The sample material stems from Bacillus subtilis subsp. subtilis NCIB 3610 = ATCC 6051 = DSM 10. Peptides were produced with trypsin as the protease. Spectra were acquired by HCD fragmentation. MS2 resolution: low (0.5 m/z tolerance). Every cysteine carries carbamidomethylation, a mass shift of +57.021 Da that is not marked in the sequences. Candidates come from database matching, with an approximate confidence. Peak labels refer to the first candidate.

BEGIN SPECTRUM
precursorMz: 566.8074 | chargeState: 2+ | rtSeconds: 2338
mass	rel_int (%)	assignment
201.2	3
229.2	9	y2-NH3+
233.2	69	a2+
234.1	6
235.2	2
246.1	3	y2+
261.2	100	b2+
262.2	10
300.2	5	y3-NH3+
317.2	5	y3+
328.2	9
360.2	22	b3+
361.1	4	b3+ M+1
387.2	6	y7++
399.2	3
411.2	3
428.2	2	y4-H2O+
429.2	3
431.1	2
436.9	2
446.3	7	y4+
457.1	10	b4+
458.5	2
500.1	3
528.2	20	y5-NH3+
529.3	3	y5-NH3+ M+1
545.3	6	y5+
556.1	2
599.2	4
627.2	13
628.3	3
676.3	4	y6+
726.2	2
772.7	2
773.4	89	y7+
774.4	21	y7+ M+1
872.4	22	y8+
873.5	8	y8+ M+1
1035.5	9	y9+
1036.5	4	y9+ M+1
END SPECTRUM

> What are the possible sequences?
PYVPMVEAVK
Confidence: confident
Not ruled out: none